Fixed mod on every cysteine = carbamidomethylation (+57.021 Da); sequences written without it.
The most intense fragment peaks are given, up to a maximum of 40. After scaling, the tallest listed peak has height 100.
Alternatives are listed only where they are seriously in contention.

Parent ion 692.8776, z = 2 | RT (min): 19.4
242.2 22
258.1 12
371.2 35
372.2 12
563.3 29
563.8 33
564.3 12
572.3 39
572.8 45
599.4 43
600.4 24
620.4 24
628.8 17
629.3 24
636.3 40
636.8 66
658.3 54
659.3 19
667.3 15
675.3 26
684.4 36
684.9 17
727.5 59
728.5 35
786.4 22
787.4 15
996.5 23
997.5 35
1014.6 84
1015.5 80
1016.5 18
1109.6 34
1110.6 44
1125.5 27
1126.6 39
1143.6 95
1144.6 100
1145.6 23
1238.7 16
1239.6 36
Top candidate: EEINLQRNIAGK
Certainty: 99%
Elemental formula: C58H101N19O20
Share of listed intensity explained: 32%
Backbone bonds with an ion: 7 of 11
Source protein: Microcephalin (MCPH1, Q8NEM0)
Residues: 298-309
Organism: Homo sapiens
Residues the ladder does not order: I3-L5, R7-N8, A10-G11
Annotation:
mz,ion
258.1,y3-NH3
563.8,y10^2
599.4,b5
628.8,y11^2
658.3,y6
659.3,y6 M+1
727.5,b6
728.5,b6 M+1
786.4,y7
996.5,y9-NH3
997.5,b8
1110.6,b9
1126.6,y10
1238.7,b11

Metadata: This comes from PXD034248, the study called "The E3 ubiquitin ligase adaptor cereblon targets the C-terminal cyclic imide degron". The origin of the sample is Homo sapiens. The enzyme used for digestion was trypsin. Fragmentation used: CID. Fragments were measured at unit resolution, so match them within 0.5 m/z.